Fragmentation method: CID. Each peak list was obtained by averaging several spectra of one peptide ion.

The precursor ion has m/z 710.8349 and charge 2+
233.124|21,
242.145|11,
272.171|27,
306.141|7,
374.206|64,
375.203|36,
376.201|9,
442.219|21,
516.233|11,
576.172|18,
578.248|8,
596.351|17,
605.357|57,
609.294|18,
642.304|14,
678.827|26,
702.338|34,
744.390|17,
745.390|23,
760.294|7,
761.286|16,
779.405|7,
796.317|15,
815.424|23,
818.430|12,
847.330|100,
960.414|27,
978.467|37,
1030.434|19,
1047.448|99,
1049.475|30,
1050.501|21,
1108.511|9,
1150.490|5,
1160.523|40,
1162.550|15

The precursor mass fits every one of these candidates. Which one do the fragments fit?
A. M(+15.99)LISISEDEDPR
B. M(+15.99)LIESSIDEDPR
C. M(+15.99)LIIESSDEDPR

Option: A; peptide: M(+15.99)LISISEDEDPR.

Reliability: confident, 99%
Peak identities:
272.171: y(2)
516.233: y(4)
760.294: y(6)
847.330: y(7)
960.414: y(8)
1047.448: y(9)
1160.523: y(10)
374.206: b(3)
1030.434: y(9)-NH3
233.124: a(2)
678.827: p-CH4SO++
375.203: b(3) 13C
376.201: b(3) 13C2